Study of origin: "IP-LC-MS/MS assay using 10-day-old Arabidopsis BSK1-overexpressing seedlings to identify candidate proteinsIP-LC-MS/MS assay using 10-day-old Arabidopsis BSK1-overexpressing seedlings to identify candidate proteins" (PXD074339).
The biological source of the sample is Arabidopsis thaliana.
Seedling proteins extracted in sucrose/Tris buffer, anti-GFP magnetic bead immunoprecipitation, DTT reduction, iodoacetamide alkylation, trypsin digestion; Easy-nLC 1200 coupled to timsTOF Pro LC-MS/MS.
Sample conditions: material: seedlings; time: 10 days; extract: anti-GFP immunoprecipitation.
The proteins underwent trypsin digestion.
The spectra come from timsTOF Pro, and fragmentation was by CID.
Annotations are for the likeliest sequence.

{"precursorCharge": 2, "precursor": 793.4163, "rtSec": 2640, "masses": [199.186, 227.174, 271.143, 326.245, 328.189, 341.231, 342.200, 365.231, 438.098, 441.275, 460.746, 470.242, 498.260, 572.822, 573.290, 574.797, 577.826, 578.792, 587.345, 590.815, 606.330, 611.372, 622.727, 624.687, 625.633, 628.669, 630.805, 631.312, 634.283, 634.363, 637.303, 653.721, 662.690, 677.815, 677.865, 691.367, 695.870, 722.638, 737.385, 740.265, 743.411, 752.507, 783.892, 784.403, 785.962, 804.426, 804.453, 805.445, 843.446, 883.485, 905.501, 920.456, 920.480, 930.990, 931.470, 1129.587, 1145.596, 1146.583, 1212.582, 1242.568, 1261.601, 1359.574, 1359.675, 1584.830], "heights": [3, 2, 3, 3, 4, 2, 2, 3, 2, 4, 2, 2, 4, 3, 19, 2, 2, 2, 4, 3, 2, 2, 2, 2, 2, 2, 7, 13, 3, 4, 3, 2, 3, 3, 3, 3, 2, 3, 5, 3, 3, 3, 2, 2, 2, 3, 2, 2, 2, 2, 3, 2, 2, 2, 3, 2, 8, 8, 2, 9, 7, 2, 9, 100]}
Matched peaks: 691.37 y5, 804.45 y6 +I, 1145.60 y9 +PED, 573.29 y9++, 630.81 y10++ +D, 1359.68 y11 +V, 227.17 b2 +LL, 326.25 b3 +V, 441.28 b4 +D, 1242.57 y10-H2O, 199.19 a2, 784.40 precursor-H2O++
Possible identities:
#1 LLVDPEDIDC[Carbamidomethyl]LKR (confidence 90%)
Modified residues: carbamidomethylation on C10; Calculated mass: 1584.8181 Da; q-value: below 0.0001